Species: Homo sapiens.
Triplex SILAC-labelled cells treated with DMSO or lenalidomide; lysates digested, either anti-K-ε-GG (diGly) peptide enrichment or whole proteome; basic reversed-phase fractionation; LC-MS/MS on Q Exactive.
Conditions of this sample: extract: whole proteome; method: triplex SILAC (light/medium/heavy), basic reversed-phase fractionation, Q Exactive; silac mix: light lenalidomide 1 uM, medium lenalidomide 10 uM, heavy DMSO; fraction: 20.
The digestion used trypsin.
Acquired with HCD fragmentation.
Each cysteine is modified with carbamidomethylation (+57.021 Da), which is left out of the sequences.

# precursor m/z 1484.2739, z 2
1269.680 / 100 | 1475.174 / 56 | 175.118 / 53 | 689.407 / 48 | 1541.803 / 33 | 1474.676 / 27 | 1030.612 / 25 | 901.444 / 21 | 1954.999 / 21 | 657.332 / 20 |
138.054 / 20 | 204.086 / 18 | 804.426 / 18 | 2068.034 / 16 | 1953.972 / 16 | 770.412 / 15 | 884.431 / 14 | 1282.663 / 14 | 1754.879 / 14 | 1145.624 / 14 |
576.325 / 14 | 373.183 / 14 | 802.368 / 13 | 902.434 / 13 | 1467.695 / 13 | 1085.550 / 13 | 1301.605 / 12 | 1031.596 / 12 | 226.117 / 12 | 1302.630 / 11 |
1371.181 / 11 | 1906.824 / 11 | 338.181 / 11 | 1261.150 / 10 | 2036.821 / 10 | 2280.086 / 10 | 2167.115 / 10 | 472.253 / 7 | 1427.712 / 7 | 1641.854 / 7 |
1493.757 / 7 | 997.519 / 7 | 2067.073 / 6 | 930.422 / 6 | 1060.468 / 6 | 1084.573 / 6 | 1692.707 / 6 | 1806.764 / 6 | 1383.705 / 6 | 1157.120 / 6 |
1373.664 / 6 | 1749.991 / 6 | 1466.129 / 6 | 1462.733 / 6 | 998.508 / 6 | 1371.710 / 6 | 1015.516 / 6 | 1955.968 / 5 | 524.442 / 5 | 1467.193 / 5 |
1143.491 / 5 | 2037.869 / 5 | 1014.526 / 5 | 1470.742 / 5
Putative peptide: LNSDPQFVLAQNVGTTHDLLDICLKR (confidence 0.99)
Modified residues: only the fixed ones
Elemental formula: C129H211N37O41S
Calculated mass: 2966.5284 Da
Intensity explained: 53%
Bonds covered: 16 of 25
Order not fixed by the main ion series: N2-D4, P5-Q6, N12-V13, G14-T16, C23-K25
Fragment annotation:
1269.680 / 100 "y22++" | 1475.174 / 56 "unassigned" | 175.118 / 53 "y1" | 689.407 / 48 "y5" | 1541.803 / 33 "y13" | 1474.676 / 27 "unassigned" | 1030.612 / 25 "y8" | 901.444 / 21 "b8" | 1954.999 / 21 "unassigned" | 657.332 / 20 "unassigned" |
138.054 / 20 "unassigned" | 204.086 / 18 "unassigned" | 804.426 / 18 "y6" | 2068.034 / 16 "unassigned" | 1953.972 / 16 "y17" | 770.412 / 15 "unassigned" | 884.431 / 14 "b8-NH3" | 1282.663 / 14 "y10" | 1754.879 / 14 "y15" | 1145.624 / 14 "y9" |
576.325 / 14 "y4" | 373.183 / 14 "int. PQF" | 802.368 / 13 "b7" | 902.434 / 13 "unassigned" | 1467.695 / 13 "unassigned" | 1085.550 / 13 "b10" | 1301.605 / 12 "unassigned" | 1031.596 / 12 "unassigned" | 226.117 / 12 "int. PQ" | 1302.630 / 11 "unassigned" |
1371.181 / 11 "unassigned" | 1906.824 / 11 "unassigned" | 338.181 / 11 "unassigned" | 1261.150 / 10 "y22-NH3++" | 2036.821 / 10 "unassigned" | 2280.086 / 10 "unassigned" | 2167.115 / 10 "unassigned" | 472.253 / 7 "int. PQFV" | 1427.712 / 7 "y25++" | 1641.854 / 7 "unassigned" |
1493.757 / 7 "unassigned" | 997.519 / 7 "b9-NH3" | 2067.073 / 6 "y18" | 930.422 / 6 "unassigned" | 1060.468 / 6 "unassigned" | 1084.573 / 6 "unassigned" | 1692.707 / 6 "unassigned" | 1806.764 / 6 "unassigned" | 1383.705 / 6 "unassigned" | 1157.120 / 6 "y20++" |
1373.664 / 6 "unassigned" | 1749.991 / 6 "unassigned" | 1466.129 / 6 "unassigned" | 1462.733 / 6 "unassigned" | 998.508 / 6 "unassigned" | 1371.710 / 6 "unassigned" | 1015.516 / 6 "unassigned" | 1955.968 / 5 "unassigned" | 524.442 / 5 "unassigned" | 1467.193 / 5 "unassigned" |
1143.491 / 5 "unassigned" | 2037.869 / 5 "unassigned" | 1014.526 / 5 "b9" | 1470.742 / 5 "unassigned"